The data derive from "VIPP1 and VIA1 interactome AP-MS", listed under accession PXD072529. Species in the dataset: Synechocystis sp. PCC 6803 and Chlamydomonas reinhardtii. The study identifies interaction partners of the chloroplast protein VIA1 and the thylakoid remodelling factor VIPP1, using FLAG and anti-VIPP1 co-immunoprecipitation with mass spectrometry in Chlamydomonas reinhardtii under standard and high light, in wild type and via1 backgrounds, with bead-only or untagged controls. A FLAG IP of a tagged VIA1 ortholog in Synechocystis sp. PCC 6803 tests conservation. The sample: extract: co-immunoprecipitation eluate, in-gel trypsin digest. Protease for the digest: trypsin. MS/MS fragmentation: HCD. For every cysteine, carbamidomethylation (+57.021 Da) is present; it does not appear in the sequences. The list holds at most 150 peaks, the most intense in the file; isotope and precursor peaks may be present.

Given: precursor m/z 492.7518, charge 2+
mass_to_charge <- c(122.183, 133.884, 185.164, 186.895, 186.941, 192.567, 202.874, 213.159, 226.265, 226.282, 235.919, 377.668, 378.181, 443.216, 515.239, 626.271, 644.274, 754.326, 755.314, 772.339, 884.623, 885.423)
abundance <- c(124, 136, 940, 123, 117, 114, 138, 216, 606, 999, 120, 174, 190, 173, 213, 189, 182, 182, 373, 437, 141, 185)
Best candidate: VIQEHCAK - 0.99
Mods: only the fixed ones; Elemental formula: C41H69N13O13S; Monoisotopic mass: 983.4859 Da; Error: +3.2 ppm; Explained intensity: 54%; Bond coverage: 4 of 7; Measured neutral mass: 983.489 Da; Order not shown by the fragments: Q3-E4, C6-K8
Identified fragments: 185.164 [a2], 213.159 [b2], 377.668 [y6-H2O++], 378.181 [y3], 443.216 [y7++], 515.239 [y4], 626.271 [y5-H2O], 754.326 [y6-H2O], 755.314 [y6-NH3], 772.339 [y6], 885.423 [y7]